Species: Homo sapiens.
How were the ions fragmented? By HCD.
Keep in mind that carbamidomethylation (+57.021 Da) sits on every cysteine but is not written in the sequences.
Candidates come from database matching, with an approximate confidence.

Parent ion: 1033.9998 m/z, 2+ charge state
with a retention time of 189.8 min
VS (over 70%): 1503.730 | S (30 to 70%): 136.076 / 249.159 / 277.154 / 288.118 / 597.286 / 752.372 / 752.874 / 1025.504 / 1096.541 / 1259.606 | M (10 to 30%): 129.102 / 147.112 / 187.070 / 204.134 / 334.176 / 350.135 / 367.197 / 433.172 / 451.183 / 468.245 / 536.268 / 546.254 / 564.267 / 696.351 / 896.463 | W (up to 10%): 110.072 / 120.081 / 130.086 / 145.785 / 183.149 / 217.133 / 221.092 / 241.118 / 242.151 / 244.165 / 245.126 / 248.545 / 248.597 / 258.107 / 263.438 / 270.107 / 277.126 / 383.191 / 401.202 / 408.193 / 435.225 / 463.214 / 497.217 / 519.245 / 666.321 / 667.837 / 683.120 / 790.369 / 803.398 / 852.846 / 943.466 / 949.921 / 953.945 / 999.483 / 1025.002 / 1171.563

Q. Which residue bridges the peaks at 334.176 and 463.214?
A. The gap comes to 129.038. The residue that fits is glutamate (E), residue mass 129.043.

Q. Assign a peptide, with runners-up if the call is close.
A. LYGETPFYAESLVETYGK (confidence 0.99)

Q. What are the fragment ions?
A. 120.081 [immonium F], 129.102 [y1-H2O], 130.086 [y1-NH3], 136.076 [immonium Y], 147.112 [y1], 187.070 [int. GE], 204.134 [y2], 217.133 [int. PF-CO], 221.092 [int. YG], 245.126 [int. PF], 249.159 [a2], 270.107 [int. GET-H2O], 277.154 [b2], 288.118 [int. GET], 334.176 [b3], 350.135 [int. YGE], 367.197 [y3], 401.202 [int. AESL], 408.193 [int. PFY], 435.225 [a4], 451.183 [int. YGET], 463.214 [b4], 468.245 [y4], 536.268 [a5], 546.254 [b5-H2O], 564.267 [b5], 597.286 [y5], 696.351 [y6], 752.372 [y13++], 752.874 [y13++ isotope], 790.369 [b7-H2O], 896.463 [y8], 1025.002 [precursor-H2O++], 1025.504 [y9], 1096.541 [y10], 1259.606 [y11], 1503.730 [y13]

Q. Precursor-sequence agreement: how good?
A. A theoretical m/z of 1034.0015 puts the error at -1.6 ppm.

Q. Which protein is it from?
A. Serine/threonine-protein kinase MRCK alpha (CDC42BPA, Q5VT25), residues 276 to 293 (other genes whose proteins hold it: 1).